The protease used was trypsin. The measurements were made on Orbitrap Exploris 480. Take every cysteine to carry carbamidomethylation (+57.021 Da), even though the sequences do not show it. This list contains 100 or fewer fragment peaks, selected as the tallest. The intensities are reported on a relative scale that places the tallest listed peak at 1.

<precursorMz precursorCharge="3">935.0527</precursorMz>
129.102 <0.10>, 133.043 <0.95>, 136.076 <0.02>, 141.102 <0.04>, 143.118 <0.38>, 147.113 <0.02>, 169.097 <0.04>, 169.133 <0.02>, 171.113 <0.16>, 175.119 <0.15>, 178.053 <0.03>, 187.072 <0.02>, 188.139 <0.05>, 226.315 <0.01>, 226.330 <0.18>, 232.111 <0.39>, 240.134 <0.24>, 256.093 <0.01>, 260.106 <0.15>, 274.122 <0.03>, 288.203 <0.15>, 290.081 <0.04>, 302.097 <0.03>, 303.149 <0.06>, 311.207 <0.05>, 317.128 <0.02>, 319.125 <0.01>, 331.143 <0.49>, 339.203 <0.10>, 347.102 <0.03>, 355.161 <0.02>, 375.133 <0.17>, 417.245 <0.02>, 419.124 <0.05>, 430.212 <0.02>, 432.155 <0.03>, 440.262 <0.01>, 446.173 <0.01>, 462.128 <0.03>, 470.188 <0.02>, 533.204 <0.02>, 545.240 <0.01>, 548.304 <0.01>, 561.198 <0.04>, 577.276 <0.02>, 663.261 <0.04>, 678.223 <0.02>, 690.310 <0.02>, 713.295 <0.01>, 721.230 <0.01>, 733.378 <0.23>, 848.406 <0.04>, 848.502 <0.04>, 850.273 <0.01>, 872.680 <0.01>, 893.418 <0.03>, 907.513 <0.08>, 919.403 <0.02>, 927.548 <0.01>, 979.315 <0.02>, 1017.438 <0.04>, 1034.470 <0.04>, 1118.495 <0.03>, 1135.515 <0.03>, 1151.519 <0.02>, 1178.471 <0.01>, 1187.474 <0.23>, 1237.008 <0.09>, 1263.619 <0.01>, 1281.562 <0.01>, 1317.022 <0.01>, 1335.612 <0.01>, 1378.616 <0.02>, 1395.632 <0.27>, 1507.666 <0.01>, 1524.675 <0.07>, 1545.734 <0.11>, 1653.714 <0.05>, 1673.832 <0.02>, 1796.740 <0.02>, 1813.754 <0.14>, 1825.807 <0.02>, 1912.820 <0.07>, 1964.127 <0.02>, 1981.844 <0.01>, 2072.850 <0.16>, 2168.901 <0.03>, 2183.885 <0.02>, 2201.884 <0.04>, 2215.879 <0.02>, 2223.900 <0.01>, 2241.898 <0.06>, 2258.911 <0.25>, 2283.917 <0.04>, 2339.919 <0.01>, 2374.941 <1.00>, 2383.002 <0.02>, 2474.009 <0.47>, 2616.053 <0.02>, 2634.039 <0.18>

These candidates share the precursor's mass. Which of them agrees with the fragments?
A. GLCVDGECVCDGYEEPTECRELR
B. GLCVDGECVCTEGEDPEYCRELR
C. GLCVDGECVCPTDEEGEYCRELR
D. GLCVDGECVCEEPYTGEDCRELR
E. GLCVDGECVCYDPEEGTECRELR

(D)
Matched fragment ions of the b and y series: 17 for A, 17 for B, 17 for C, 22 for D and 17 for E.

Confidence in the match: secure
What each peak is:
133.04	immonium C(cam)
136.08	immonium Y
143.12	a2
171.11	b2
175.12	y1
288.20	y2
302.10	int DGE
303.15	a3
331.14	b3
347.10	int GEC
375.13	int CVD
417.25	y3
419.12	int CEE
430.21	b4
432.16	int CVDG
446.17	int GECV
462.13	int DGEC
545.24	b5
663.26	int PYTGED
713.30	b7-18
733.38	y5
848.41	y6
1017.44	y8-17
1034.47	y8
1118.50	y9-17
1135.52	y9
1178.47	y19-18(2+)
1187.47	y19(2+)
1237.01	y20(2+)
1281.56	y10-17
1317.02	y21(2+)
1378.62	y11-17
1395.63	y11
1524.68	y12
1653.71	y13
1813.75	y14
1912.82	y15
2072.85	y16
2183.89	y17-18
2201.88	y17
2241.90	y18-17
2258.91	y18